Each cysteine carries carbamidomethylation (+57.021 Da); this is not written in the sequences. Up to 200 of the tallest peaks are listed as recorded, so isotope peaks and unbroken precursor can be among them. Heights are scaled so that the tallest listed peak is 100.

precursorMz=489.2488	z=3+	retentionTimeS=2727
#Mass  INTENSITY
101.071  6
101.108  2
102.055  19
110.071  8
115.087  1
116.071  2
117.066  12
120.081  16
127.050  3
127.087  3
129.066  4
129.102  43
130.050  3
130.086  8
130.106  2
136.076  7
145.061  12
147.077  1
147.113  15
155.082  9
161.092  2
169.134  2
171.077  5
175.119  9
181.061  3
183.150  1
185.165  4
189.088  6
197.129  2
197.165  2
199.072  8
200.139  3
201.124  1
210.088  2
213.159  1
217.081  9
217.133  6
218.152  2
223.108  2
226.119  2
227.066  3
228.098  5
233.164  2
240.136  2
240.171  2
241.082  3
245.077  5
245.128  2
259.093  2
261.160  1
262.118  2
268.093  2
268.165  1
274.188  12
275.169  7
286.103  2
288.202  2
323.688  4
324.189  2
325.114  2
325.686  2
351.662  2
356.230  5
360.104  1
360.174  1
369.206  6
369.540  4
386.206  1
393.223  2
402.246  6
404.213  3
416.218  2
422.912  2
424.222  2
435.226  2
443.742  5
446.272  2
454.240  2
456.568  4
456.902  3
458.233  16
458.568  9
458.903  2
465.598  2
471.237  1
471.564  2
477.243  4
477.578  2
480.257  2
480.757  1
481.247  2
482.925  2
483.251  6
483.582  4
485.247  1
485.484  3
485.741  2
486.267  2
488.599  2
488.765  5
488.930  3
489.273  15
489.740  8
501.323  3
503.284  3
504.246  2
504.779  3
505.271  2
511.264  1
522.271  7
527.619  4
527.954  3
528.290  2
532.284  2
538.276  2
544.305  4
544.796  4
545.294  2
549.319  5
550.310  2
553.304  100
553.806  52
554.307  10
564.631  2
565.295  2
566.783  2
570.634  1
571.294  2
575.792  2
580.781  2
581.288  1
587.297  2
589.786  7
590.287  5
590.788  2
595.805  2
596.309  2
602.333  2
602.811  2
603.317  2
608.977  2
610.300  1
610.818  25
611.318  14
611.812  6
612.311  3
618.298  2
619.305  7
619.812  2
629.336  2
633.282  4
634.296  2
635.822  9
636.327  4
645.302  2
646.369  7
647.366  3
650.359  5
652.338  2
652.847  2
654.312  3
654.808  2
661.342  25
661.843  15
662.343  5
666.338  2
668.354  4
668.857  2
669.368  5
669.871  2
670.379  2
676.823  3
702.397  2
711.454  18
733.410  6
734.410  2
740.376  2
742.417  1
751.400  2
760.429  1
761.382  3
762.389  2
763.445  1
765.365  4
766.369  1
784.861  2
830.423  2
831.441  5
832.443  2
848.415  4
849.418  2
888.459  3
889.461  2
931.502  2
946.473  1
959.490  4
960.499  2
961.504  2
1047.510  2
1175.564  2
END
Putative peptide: GSTDPTRTFVEGAK
Conf.: almost certain, 99%
Modifications: none
Precursor mass error: +2.5 ppm
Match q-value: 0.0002
Order not shown by the fragments: G1-S2, T6-R7
Interpreted peaks:
ion	m/z
y1	147.113
y2	218.152
y3	275.169
y4	404.213
y5	503.284
y6	650.359
y7	751.400
y9++	504.779
y10++	553.304
y11++	610.818
y12++	661.342
b2	145.061
y1-H2O	129.102
y1-NH3	130.086
y2-H2O	200.139
y2-NH3	201.124
y4-H2O	386.206
y10-H2O++	544.305
y10-NH3++	544.796
y12-H2O++	652.338
b2-H2O	127.050
b3-H2O	228.098
a2	117.066
PTRTFV internal	702.397
K immonium	101.108
E immonium	102.055
F immonium	120.081
y1-H2O 13C	130.106
y10-NH3++ 13C	545.294
y10++ 13C	553.806
y10++ 13C2	554.307
y11++ 13C	611.318
y12++ 13C	661.843
y12++ 13C2	662.343
Probably mixed in: SSSRKTISSEDEPFNLR/4 at m/z 489.00, with y1 175.119, y2 288.202, y3 402.246, y4 549.319, y5 646.369, b7 760.429

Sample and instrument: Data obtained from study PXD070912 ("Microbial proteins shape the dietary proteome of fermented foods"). The sample: material: tempeh; extract: SDS lysate, S-Trap tryptic peptides. The proteins underwent trypsin digestion. The peptide ions were fragmented by HCD; the mass spectrometer was Orbitrap Exploris 480.